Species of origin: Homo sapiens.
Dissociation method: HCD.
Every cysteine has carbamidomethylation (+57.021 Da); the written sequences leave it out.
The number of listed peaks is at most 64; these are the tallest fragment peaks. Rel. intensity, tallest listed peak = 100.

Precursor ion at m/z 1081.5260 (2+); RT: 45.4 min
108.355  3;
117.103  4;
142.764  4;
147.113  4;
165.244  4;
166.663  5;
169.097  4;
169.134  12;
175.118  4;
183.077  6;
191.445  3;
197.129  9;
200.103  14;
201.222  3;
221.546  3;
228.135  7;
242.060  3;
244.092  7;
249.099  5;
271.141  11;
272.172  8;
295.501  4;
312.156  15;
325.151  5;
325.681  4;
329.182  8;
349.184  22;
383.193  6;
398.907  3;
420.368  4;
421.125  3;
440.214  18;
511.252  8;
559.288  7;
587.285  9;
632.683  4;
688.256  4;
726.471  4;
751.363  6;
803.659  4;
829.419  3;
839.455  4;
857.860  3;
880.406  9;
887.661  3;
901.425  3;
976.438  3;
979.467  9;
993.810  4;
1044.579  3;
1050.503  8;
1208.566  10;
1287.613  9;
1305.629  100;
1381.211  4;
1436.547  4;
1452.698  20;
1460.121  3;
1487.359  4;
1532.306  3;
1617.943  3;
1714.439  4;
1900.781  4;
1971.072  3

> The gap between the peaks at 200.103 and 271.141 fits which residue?
The distance between the peaks is 71.038, which fits the residue mass of alanine (A), 71.037.

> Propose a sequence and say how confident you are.
AQAPVDQFPGTAVESVTDSSR - 99%

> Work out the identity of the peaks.
1305.629 y13 | 349.184 y3 | 1452.698 y14 | 440.214 int(PVDQ) | 312.156 int(PVD) | 200.103 b2 | 169.134 int(PV-CO) | 271.141 b3 | 1208.566 y12 | 880.406 y8 | 979.467 y9 | 197.129 int(PV) | 1287.613 y13-H2O | 587.285 int(PVDQF) | 329.182 int(GTAV) | 1050.503 y10 | 244.092 int(DQ) | 183.077 b2-NH3 | 751.363 y7 | 383.193 int(APVD) | 169.097 int(AP) | 175.118 y1

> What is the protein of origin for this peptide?
Adaptin ear-binding coat-associated protein 2 (NECAP2, Q9NVZ3), residues 69 to 89.

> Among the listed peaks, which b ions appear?
b2 and b3.

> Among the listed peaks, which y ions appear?
y1, y3, y7, y8, y9, y10, y12, y13 and y14.